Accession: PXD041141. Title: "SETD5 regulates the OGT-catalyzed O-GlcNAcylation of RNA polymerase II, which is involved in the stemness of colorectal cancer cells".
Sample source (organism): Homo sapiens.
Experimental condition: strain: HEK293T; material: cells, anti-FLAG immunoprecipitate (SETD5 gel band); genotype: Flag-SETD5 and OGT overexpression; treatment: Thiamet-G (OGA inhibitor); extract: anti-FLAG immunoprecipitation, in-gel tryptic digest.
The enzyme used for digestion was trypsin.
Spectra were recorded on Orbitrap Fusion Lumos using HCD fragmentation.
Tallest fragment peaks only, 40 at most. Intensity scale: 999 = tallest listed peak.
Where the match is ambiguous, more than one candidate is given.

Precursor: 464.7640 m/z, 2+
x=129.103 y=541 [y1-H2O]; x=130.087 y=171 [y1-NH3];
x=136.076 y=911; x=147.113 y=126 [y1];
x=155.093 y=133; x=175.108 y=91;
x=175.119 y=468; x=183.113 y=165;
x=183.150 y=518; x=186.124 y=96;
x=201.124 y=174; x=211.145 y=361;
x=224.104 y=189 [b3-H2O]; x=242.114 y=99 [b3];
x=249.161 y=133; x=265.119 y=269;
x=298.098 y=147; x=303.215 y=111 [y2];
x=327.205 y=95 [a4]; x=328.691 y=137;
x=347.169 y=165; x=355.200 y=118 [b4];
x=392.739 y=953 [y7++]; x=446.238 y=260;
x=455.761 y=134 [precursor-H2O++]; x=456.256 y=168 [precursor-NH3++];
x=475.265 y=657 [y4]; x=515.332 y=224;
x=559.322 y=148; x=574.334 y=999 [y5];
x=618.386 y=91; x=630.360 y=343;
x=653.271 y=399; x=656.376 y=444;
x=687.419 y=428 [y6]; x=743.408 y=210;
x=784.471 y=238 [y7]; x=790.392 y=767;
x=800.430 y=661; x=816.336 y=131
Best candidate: GSPLVGDRK
Match probability: 0.99
Mods: none | Elemental formula: C39H69N13O13 | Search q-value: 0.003 | Source protein: Histone-lysine N-methyltransferase SETD5 (SETD5, Q9C0A6) | Species: Homo sapiens | Observed mass: 927.513 Da | Residues the ladder does not order: G1-S2, G6-D7